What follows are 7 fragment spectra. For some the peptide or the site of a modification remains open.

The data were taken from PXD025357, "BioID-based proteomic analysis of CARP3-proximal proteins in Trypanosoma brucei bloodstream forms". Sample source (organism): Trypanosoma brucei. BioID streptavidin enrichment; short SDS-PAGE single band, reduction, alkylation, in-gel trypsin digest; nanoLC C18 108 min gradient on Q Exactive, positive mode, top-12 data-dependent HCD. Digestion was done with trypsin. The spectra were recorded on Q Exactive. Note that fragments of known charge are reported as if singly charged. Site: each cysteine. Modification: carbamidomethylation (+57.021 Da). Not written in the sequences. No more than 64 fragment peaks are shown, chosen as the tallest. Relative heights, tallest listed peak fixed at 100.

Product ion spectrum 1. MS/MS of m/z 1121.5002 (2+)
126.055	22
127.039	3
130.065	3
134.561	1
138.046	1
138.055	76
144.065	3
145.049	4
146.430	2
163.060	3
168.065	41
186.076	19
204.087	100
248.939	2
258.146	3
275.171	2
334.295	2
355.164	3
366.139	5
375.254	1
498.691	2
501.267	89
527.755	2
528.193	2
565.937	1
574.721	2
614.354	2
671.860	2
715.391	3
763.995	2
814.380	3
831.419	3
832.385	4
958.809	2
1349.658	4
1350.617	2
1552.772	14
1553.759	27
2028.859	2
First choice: no confident match

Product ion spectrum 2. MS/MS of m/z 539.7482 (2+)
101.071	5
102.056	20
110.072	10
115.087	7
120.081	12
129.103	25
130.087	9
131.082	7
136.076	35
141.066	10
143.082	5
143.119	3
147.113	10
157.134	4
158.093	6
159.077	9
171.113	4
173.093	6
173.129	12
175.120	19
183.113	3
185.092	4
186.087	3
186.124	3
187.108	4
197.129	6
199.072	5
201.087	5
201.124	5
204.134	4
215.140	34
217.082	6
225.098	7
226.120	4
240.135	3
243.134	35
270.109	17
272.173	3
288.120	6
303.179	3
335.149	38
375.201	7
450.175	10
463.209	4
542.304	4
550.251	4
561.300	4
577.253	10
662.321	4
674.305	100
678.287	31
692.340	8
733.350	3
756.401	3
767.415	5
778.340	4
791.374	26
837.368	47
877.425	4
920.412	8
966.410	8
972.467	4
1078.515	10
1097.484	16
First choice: ASELEVDCR
Assignment confidence: 80%
Interpreted peaks: Imm-E = 102.056 | a(2) = 131.082 | b(2)-H2O = 141.066 | y(1)-NH3 = 158.093 | b(2) = 159.077 | y(1) = 175.120 | b(3)-H2O = 270.109 | b(3) = 288.120 | y(2) = 335.149 | y(3) = 450.175 | y(5) = 678.287 | y(6) = 791.374 | y(7) = 920.412

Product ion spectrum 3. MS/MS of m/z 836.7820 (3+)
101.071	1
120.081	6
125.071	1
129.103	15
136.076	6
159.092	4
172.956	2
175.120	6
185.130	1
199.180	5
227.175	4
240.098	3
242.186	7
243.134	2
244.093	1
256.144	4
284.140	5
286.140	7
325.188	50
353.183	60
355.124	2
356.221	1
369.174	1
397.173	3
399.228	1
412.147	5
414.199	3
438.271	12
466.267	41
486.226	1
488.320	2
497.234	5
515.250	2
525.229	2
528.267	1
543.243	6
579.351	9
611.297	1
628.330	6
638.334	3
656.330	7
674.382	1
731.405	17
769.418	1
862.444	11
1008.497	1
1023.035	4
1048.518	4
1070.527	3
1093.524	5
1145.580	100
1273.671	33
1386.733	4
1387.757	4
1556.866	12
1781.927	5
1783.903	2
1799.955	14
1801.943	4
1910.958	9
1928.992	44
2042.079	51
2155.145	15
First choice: no confident match

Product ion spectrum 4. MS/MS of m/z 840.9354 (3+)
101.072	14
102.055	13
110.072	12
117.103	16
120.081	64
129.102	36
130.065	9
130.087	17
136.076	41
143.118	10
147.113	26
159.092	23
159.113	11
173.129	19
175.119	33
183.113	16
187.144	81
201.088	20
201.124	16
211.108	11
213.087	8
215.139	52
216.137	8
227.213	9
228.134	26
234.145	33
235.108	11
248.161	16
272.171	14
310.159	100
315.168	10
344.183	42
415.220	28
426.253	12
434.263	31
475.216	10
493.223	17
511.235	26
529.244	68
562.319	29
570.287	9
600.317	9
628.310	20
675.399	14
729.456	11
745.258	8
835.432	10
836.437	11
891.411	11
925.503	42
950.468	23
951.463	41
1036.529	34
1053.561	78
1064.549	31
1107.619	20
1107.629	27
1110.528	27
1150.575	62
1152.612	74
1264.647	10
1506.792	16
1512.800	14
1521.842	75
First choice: no confident match

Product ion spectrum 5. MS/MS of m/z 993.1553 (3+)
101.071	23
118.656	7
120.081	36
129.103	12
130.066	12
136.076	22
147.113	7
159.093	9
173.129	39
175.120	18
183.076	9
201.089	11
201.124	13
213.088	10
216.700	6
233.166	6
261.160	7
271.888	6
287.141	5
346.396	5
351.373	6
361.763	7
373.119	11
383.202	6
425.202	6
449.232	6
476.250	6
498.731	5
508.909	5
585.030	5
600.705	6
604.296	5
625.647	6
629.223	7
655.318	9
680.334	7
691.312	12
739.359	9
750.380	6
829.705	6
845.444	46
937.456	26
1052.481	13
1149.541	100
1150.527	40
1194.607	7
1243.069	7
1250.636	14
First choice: [Gln->pyro-Glu]-QALEPGLHDINWTSLGIPDFVLNCER
Assignment confidence: 90%
Interpreted peaks: Imm-Q = 101.071 | Imm-F = 120.081 | Imm-W = 159.093 | y(1) = 175.120 | b(2) = 183.076 | b(4) = 425.202 | y(5) = 691.312 | y(7) = 937.456 | y(8) = 1052.481 | y(9) = 1149.541

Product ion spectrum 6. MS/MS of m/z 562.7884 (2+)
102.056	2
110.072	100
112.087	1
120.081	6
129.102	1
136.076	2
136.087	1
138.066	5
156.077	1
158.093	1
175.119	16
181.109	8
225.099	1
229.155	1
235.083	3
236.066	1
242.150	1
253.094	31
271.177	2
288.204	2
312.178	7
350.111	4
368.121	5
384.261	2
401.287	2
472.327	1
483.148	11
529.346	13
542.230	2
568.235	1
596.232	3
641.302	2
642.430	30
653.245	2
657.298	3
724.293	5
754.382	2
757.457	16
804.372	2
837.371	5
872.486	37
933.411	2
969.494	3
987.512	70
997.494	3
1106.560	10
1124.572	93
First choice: no reliable match

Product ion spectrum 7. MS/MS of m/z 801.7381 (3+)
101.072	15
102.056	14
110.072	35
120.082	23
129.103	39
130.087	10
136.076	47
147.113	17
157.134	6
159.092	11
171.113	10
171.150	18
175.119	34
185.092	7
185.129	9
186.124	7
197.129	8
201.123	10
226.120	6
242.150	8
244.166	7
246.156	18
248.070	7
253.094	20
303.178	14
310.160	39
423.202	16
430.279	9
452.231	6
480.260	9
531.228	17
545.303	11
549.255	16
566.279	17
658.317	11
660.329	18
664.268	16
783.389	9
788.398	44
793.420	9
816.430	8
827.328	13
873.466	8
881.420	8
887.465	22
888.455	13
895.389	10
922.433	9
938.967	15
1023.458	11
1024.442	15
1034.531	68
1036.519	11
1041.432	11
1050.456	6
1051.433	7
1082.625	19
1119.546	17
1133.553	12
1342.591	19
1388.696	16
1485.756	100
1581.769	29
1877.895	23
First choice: no confident match